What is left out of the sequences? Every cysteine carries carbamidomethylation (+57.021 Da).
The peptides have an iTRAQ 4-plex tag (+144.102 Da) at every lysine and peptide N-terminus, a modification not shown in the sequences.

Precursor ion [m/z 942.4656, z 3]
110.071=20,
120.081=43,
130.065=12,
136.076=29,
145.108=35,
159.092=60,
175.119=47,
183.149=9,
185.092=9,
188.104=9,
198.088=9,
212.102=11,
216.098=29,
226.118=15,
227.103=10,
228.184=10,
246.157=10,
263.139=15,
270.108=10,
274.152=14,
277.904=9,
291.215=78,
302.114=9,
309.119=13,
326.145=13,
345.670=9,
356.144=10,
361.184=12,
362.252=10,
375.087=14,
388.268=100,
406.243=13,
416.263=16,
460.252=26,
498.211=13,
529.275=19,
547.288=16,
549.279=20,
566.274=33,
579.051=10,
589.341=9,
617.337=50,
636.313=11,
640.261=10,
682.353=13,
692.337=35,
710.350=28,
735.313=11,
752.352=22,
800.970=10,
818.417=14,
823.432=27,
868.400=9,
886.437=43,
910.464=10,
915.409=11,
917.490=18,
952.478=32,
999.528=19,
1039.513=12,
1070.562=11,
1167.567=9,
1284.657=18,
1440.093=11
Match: TGLSNPDGLAVDWVGGNLYWCDK [0.99]
Modified residues: only the fixed ones; Molecular formula: C121[13C]6H189N31[15N]2O38S; Calculated monoisotopic mass: 2824.3734 Da; Bonds covered: 12 of 22; Taxon: Mus musculus; Observed mass: 2824.375 Da
Matched peaks: 291.215 -> y1 | 406.243 -> y2 | 566.274 -> y3 | 752.352 -> y4 | 915.409 -> y5 | 246.157 -> b1 | 416.263 -> b3 | 617.337 -> b5 | 886.437 -> b8 | 999.528 -> b9 | 1070.562 -> b10 | 1284.657 -> b12 | 388.268 -> a3 | 589.341 -> a5 | 212.102 -> int NP | 270.108 -> int PDG | 302.114 -> int DW | 136.076 -> Imm-Y | 159.092 -> Imm-W | 145.108 -> intact tag

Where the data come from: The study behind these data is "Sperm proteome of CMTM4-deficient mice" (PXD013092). Species sampled: Mus musculus. Sample details: material: sperm; itraq mix: Cmtm4 knockout and wild type. Enzyme used for proteolysis: trypsin. MS used: Q Exactive.